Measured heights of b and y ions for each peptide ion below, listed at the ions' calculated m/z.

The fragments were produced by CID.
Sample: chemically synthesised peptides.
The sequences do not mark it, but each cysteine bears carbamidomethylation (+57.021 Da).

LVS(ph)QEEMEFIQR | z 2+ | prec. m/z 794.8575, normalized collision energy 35
303.178 37 y2
380.158 9 b3
412.210 9 y6(2+)
416.262 52 y3
508.217 9 b4
541.253 13 y8(2+)
563.330 99 y4
605.282 9 y9(2+)
637.259 16 b5
688.781 10 y10(2+)
692.373 100 y5
738.315 89 y11(2+)
766.302 88 b6
823.413 72 y6
897.342 13 b7
952.456 68 y7
1026.385 26 b8
1081.498 40 y8
1173.453 14 b9
1209.557 17 y9
1286.537 14 b10
1376.555 19 y10
1414.596 9 b11

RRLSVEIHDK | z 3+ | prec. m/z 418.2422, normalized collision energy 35
147.113 6 y1
262.140 11 y2
371.222 16 b6(2+)
399.199 3 y3
427.764 6 b7(2+)
496.293 51 b8(2+)
512.283 4 y4
513.326 1 b4
553.807 100 b9(2+)
641.325 1 y5

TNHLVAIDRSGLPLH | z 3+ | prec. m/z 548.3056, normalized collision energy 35
156.077 10 y1
183.610 2 y3(2+)
216.098 6 b2
269.161 4 y2
353.157 18 b3
366.214 20 y3
390.230 18 y7(2+)
432.732 2 b8(2+)
447.743 8 y8(2+)
466.241 20 b4
479.298 4 y4
504.285 12 y9(2+)
510.783 20 b9(2+)
536.319 34 y5
539.804 32 y10(2+)
565.309 12 b5
582.810 8 b11(2+)
589.338 90 y11(2+)
623.351 8 y6
636.346 18 b6
639.352 44 b12(2+)
645.880 100 y12(2+)
687.878 22 b13(2+)
714.410 82 y13(2+)
744.420 92 b14(2+)
749.430 6 b7
779.452 4 y7
864.457 4 b8
1277.696 4 b12

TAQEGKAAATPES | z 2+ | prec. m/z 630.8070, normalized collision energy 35
301.151 2 b3
332.145 64 y3
430.193 4 b4
433.193 50 y4
487.215 2 b5
504.230 10 y5
513.764 1 b11(2+)
544.765 33 y11(2+)
575.267 3 y6
578.286 24 b12(2+)
580.283 2 y12(2+)
615.310 5 b6
646.304 2 y7
686.347 4 b7
757.384 20 b8
774.399 2 y8
828.421 58 b9
831.421 9 y9
929.469 100 b10
960.463 7 y10
1088.522 2 y11